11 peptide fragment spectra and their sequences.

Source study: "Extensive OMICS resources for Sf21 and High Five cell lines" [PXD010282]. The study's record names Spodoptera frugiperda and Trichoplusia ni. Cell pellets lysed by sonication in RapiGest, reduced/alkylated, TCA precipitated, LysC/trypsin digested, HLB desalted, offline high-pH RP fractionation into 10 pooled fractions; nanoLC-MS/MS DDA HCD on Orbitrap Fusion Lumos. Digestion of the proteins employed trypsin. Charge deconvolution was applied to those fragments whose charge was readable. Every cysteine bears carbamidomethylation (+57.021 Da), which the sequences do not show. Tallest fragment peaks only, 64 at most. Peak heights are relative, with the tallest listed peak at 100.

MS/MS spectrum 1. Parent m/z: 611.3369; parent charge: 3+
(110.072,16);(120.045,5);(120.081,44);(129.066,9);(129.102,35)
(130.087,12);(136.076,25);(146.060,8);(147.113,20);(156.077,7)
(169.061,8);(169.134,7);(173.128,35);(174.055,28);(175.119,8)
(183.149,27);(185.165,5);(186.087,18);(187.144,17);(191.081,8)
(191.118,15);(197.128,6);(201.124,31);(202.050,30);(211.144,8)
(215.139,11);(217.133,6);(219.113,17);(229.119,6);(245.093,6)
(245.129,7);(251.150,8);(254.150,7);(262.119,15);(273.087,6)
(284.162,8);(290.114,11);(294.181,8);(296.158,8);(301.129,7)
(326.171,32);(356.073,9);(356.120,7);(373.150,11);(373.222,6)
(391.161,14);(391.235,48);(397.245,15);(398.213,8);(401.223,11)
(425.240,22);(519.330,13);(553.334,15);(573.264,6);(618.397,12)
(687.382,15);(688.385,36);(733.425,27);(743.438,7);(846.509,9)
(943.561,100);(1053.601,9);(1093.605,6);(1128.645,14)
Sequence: W[Dioxidation]ATLSIGQPIDVKPFK
Assignment confidence: very likely, 90%
Competing matches: n/a
Fragment assignments: y8 (943.56), y3 (391.24), imm(F) (120.08), y1-H2O (129.10), internal PID (326.17), y6 (733.43), internal PIDV (425.24), y1 (147.11), a2 (262.12), internal PIDVK (553.33), b3 (391.16), y10 (1128.65), y4 (519.33), y5 (618.40), y1-NH3 (130.09), b3-H2O (373.15), b2 (290.11), y7 (846.51), y9-H2O (1053.60), y2 (294.18), a1 (191.08), y3-H2O (373.22), b5-H2O (573.26)

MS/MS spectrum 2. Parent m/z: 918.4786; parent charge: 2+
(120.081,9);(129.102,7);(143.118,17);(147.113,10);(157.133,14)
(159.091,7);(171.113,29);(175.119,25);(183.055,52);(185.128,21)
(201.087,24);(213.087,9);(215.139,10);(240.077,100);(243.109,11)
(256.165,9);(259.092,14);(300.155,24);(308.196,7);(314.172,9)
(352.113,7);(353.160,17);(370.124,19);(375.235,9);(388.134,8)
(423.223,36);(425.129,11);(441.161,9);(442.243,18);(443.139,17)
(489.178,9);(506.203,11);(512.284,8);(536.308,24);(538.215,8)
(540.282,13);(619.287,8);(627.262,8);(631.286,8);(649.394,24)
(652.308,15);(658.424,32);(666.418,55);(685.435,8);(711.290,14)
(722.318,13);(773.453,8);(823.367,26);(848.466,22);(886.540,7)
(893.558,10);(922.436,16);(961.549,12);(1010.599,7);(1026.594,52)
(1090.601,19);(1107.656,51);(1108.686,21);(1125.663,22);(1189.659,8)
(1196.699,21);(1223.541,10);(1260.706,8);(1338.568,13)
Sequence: EDDTLAVGM[Oxidation]IDGIISIR as its M+2 isotope
Assignment confidence: very likely, 85%
Competing matches: none of these - long shot, 15%
Protein: U3 small nucleolar RNA-associated protein 15 homolog (LOC118274166, A0A2H1WFH4)
Position in protein: 304-320
Fragment assignments: y10-CH4SO (1026.59), y6 (658.42), y1 (175.12), y11-CH4SO (1125.66), y12-CH4SO (1196.70), y10 (1090.60), b4-H2O (443.14), y3 (375.24), y11 (1189.66), b6-H2O (627.26), y7 (773.45), y12 (1260.71), y8 (886.54)

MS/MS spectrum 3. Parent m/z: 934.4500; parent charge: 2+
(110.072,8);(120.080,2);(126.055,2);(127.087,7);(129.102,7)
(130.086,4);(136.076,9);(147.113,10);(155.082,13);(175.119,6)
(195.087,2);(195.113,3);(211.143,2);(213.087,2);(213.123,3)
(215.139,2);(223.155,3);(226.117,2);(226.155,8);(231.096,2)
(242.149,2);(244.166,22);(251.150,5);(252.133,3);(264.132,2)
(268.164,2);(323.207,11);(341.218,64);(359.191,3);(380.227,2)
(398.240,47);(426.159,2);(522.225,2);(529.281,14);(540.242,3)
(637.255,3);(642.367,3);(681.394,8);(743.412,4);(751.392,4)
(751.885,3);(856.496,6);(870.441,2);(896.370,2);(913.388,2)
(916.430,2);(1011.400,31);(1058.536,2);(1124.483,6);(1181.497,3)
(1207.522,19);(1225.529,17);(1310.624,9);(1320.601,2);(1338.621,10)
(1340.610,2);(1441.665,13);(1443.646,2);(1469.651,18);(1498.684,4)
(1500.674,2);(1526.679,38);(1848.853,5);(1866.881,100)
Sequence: YSDRDTASDITLMGPPK as its M+1 isotope
Assignment confidence: near certain, 99%
Competing matches: n/a
Fragment assignments: p (1866.88), y3 (341.22), y4 (398.24), b14 (1526.68), b9 (1011.40), y2 (244.17), b11-H2O (1207.52), b13 (1469.65), b11 (1225.53), y5 (529.28), a13 (1441.67), internal GP (155.08), y3-H2O (323.21), b12 (1338.62), y1 (147.11), imm(Y) (136.08), a12 (1310.62), y2-H2O (226.16), y1-H2O (129.10), internal GP-CO (127.09), y8 (856.50), b10 (1124.48), a14 (1498.68), y14 2+ (751.39), y1-NH3 (130.09), y7 (743.41), internal PP (195.11), b5 (637.26), y6 (642.37), internal GPP (252.13), b12-H2O (1320.60), b4 (522.23), internal IT (215.14), y4-H2O (380.23), b8 (896.37)

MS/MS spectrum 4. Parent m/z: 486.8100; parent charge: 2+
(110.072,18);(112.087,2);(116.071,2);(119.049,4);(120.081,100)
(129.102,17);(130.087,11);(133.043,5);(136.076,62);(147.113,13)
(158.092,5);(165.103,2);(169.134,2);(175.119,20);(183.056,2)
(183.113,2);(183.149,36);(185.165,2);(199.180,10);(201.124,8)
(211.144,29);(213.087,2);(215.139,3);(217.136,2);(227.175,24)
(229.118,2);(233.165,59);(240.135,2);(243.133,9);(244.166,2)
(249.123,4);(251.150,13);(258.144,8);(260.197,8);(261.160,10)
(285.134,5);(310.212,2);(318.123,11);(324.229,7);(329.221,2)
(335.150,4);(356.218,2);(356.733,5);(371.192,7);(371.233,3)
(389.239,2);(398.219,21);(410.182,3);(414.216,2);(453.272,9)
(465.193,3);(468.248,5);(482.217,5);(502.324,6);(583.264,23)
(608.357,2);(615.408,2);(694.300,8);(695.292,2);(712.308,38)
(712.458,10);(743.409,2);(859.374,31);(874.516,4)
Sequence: FLPIIELK
Assignment confidence: very likely, 90%
Competing matches: n/a
Fragment assignments: imm(F) (120.08), a2 (233.17), y1-H2O (129.10), y1 (147.11), y1-NH3 (130.09), b2 (261.16), y6 (712.46), internal PIIE (453.27), y2 (260.20), internal LPI (324.23), y4 (502.32), y6 2+ (356.73), y3-H2O (371.23), y3 (389.24), y5 (615.41), internal IIE (356.22)

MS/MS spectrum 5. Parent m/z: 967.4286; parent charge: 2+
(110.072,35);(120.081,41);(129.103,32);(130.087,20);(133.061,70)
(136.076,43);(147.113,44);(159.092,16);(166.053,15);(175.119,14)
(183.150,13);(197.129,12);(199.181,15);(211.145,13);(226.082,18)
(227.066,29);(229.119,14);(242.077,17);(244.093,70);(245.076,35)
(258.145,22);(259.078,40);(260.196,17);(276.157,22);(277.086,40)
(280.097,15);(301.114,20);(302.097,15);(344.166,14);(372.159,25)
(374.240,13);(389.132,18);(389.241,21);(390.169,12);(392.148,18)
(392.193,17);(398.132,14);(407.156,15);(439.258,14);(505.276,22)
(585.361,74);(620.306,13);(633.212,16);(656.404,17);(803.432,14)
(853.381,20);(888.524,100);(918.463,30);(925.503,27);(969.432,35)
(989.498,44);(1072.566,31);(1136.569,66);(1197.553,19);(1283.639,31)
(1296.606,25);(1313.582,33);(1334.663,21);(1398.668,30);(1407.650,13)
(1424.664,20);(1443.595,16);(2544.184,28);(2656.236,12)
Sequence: GSDEFDFFADM[Oxidation]APVIEK
Assignment confidence: near certain, 99%
Competing matches: n/a
Fragment assignments: y5 (585.36), y10 (1136.57), y9 (989.50), y1 (147.11), imm(F) (120.08), y1-H2O (129.10), y10-CH4SO (1072.57), y11 (1283.64), y8 (918.46), y12 (1398.67), y9-CH4SO (925.50), y2 (276.16), y2-H2O (258.15), y3 (389.24), y12-CH4SO (1334.66), y1-NH3 (130.09), b4 (389.13), internal DEF (392.15), b3-H2O (242.08), y6 (656.40), b6-H2O (633.21), internal PVIE (439.26), y7 (803.43)

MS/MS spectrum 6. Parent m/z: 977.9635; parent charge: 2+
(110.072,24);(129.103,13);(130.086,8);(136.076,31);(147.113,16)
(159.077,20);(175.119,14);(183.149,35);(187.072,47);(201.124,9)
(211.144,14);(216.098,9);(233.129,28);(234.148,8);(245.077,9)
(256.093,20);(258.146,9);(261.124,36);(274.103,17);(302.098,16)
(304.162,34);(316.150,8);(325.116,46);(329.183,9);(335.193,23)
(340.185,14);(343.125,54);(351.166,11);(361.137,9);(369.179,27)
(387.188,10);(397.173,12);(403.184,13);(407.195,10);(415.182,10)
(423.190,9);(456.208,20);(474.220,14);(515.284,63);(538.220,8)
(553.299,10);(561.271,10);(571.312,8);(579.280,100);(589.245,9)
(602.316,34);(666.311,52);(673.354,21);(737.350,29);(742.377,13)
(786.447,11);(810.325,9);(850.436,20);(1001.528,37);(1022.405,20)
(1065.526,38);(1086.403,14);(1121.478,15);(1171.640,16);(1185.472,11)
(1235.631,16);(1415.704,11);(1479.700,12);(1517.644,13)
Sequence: DASSIDEGISQLASPM[Oxidation]TSK as its M+2 isotope
Assignment confidence: very likely, 95%
Competing matches: n/a
Fragment assignments: y5 (579.28), y5-CH4SO (515.28), b4-H2O (343.13), y6 (666.31), b2 (187.07), y10 (1065.53), y10-CH4SO (1001.53), y6-CH4SO (602.32), y7 (737.35), y3 (335.19), y7-CH4SO (673.35), a2 (159.08), b3-H2O (256.09), y8 (850.44), b5-H2O (456.21), b3 (274.10), internal DEG (302.10), y12 (1235.63), y1 (147.11), y12-CH4SO (1171.64), b5 (474.22), y1-H2O (129.10), internal SSID (403.18), y14 (1479.70), y14-CH4SO (1415.70), y5-H2O (561.27), internal IDEG (415.18), internal EGIS (387.19), internal SQ (216.10), internal DE (245.08), b4 (361.14), internal ISQ (329.18), b6 (589.25), internal GIS (258.15), internal SI (201.12), y1-NH3 (130.09), internal SID (316.15), y2 (234.15)

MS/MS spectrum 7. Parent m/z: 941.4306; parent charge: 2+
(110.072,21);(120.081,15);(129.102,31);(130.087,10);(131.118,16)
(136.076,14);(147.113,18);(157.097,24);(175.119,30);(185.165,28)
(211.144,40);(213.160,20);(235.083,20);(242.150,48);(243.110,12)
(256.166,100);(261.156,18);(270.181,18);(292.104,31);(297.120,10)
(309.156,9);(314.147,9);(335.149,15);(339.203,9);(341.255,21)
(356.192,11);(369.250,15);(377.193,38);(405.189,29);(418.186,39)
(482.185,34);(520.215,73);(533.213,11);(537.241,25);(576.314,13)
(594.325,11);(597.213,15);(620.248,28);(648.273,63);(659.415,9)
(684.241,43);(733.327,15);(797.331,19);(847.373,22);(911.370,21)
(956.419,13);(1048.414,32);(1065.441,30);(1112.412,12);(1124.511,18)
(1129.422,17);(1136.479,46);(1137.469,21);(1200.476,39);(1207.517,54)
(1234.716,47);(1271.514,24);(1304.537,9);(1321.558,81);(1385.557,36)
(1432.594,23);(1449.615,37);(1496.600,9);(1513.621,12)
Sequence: VGVLQNAAW[Dioxidation]NLSDM[Oxidation]CR
Assignment confidence: very likely, 90%
Competing matches: n/a
Fragment assignments: b3 (256.17), y11-CH4SO (1321.56), y10-CH4SO (1207.52), y9-CH4SO (1136.48), y5 (684.24), y3-CH4SO (418.19), y9 (1200.48), y12-CH4SO (1449.62), y11 (1385.56), y3 (482.19), a2 (129.10), y1 (175.12), y8-CH4SO (1065.44), y5-CH4SO (620.25), b2 (157.10), y10 (1271.51), y7-CH4SO (847.37), a4 (341.26), y7 (911.37), y6 (797.33), internal GVL (270.18), y2 (335.15), y6-CH4SO (733.33), b4 (369.25), y4 (597.21), y8-NH3 (1112.41), y12 (1513.62), y4-CH4SO (533.21), internal LQN (356.19), b6-NH3 (594.33), y12-NH3 (1496.60), internal QNA (314.15)

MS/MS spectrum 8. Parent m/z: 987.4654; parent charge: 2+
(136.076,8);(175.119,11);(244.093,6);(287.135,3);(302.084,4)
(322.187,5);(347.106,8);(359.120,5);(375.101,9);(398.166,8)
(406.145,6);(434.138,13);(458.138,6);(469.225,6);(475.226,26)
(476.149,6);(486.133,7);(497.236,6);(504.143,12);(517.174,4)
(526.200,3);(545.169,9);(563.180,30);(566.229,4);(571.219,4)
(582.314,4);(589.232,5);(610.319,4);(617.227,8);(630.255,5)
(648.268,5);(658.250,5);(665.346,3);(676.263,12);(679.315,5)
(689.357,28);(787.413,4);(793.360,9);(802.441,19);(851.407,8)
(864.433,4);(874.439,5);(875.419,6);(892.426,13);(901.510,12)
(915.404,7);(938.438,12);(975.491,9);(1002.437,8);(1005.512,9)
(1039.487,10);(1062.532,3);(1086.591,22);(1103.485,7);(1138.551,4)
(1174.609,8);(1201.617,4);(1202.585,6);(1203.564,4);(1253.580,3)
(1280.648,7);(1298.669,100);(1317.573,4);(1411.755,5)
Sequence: ANGEGHLNVLGTGLDQDYT
Assignment confidence: very likely, 85%
Competing matches: none of these - long shot, 15%
Fragment assignments: b9 (892.43), b10 (1005.51), b8 (793.36), imm(Y) (136.08), b13-H2O (1202.59), b7 (679.32), a9 (864.43), b6 (566.23), b13-NH3 (1203.56), b11 (1062.53)

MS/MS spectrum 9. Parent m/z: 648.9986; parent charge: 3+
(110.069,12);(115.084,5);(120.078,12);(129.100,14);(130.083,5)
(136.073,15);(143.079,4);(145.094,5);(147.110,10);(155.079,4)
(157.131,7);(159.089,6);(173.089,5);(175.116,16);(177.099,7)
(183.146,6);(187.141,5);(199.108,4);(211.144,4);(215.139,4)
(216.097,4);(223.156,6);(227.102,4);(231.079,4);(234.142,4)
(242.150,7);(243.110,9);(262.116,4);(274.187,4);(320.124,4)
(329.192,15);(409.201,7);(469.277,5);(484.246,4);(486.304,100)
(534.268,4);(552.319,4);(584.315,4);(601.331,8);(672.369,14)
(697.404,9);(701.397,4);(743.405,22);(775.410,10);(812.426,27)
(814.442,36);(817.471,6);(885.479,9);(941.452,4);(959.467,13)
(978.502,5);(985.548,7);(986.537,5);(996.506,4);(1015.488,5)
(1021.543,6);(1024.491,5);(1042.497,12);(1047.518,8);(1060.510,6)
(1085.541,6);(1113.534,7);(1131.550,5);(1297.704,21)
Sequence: TARPGTLDM[Oxidation]TAAAADPLTR
Assignment confidence: near certain, 99%
Competing matches: n/a
Fragment assignments: y4 (486.30), y8 (814.44), b8 (812.43), y7 (743.41), b3 (329.19), y6 (672.37), b9 (959.47), b10-H2O (1042.50), y9 (885.48), b7 (697.40), y5 (601.33), b11-H2O (1113.53), b10 (1060.51), y4-NH3 (469.28), b11 (1131.55), b10-CH4SO (996.51), b6 (584.32), b9-H2O (941.45), internal PL (211.14), internal TL (215.14)

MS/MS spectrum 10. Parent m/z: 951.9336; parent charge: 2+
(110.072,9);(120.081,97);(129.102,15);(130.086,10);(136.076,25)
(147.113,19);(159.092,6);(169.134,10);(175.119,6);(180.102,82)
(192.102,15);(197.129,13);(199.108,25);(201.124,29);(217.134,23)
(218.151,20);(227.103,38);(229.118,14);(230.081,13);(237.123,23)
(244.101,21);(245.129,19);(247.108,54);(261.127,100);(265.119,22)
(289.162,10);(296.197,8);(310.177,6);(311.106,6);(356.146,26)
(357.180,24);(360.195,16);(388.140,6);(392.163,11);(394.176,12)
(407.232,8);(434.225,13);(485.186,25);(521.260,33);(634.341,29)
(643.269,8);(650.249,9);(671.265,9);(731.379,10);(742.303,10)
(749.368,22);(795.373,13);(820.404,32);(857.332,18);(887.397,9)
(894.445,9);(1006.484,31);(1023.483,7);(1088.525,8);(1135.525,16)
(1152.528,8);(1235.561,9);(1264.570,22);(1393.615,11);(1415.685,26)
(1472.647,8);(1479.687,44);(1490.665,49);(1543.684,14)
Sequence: YTFPEEEWADISSEAK as its M+1 isotope
Assignment confidence: very likely, 90%
Competing matches: n/a
Fragment assignments: imm(F) (120.08), b2-H2O (247.11), y13 (1490.67), internal PE (227.10), y5 (521.26), y8 (820.40), y9 (1006.48), y2-NH3 (201.12), y6 (634.34), internal PEE (356.15), imm(Y) (136.08), internal PEEE (485.19), internal PE-CO (199.11), a2 (237.12), internal FP-CO (217.13), b2 (265.12), y7 (749.37), y11 (1264.57), y2 (218.15), internal FP (245.13), y1 (147.11), y10 (1135.53), y1-H2O (129.10), internal DI (229.12), y4 (434.23), b3-H2O (394.18), y12 (1393.62), y1-NH3 (130.09), internal PEEEWA (742.30), internal PEEEW (671.27), y13-H2O (1472.65), imm(W) (159.09)

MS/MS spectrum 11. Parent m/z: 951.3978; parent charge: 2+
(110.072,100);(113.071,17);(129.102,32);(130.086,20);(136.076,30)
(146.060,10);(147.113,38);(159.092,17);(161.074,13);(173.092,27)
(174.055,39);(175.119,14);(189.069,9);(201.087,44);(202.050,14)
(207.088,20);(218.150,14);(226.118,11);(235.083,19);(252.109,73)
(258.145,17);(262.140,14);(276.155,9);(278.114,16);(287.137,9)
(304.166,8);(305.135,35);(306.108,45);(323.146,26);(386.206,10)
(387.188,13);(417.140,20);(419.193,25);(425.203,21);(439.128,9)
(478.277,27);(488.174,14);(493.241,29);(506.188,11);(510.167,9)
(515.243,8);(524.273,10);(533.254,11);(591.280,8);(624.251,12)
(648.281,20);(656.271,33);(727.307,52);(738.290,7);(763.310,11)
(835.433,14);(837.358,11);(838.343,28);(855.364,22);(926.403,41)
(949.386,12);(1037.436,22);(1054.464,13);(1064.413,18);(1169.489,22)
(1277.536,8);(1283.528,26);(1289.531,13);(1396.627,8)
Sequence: HNAWDNVDWDDEQEK as its M+1 isotope
Assignment confidence: very likely, 90%
Competing matches: n/a
Protein: tRNA N(3)-methylcytidine methyltransferase (SFRICE_002390, A0A2H1WJD6)
Position in protein: 26-40
Fragment assignments: imm(H) (110.07), b2 (252.11), y1 (147.11), b3-H2O (305.14), y1-H2O (129.10), b3 (323.15), y5 (648.28), y1-NH3 (130.09), internal DWD (417.14), b2-NH3 (235.08), y8 (1064.41), imm(W) (159.09), y2-H2O (258.15), y3-NH3 (387.19), y7 (949.39), b5 (624.25), b7 (837.36), y6 (763.31), y4 (533.25), y3-H2O (386.21), y2 (276.16), y4-H2O (515.24), y10 (1277.54), b6 (738.29)